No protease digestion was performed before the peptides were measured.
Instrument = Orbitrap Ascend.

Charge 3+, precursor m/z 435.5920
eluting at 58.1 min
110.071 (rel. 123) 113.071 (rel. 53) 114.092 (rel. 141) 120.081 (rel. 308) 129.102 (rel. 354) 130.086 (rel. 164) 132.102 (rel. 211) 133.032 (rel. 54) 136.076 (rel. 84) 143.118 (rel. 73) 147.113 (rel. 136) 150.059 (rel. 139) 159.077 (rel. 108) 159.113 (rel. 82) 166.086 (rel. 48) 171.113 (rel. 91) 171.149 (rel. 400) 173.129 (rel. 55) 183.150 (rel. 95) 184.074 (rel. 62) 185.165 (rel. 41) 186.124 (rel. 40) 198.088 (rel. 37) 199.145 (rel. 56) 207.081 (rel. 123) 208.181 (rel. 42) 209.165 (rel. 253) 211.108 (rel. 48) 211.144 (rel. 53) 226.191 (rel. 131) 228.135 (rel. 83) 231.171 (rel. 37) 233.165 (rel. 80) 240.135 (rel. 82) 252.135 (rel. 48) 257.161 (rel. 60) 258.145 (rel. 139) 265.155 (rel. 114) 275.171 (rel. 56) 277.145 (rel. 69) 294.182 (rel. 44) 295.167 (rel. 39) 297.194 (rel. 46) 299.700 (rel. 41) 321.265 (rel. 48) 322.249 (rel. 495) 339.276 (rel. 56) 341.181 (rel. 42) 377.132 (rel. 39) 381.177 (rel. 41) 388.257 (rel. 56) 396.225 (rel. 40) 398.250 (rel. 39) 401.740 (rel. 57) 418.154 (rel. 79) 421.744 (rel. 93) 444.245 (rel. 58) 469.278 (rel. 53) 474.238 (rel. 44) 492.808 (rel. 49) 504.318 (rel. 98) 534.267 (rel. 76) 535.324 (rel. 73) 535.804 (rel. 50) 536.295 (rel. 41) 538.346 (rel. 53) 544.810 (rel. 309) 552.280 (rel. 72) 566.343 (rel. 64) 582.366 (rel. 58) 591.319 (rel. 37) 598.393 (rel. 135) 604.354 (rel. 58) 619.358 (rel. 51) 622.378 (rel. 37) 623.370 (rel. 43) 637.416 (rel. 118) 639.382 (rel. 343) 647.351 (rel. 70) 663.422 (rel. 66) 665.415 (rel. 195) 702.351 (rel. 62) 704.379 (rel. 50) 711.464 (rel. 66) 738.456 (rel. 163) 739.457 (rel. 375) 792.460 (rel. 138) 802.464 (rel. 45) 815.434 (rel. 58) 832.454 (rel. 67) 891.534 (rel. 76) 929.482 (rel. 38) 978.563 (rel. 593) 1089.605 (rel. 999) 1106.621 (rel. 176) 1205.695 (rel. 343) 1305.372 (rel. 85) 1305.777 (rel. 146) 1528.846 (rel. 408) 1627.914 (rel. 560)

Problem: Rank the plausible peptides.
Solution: {"VVQSVEKFIQK": "confident"}

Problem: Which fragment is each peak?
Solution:
147.113: y1
275.171: y2
388.257: y3
535.324: y4
663.422: y5
792.460: y6
891.534: y7
978.563: y8
1106.621: y9
1205.695: y10
199.145: b2
129.102: y1-H2O
130.086: y1-NH3
257.161: y2-H2O
258.145: y2-NH3
1089.605: y9-NH3
544.810: y9-H2O++
396.225: b4-H2O
171.149: a2
444.245: int SVEK
120.081: immonium F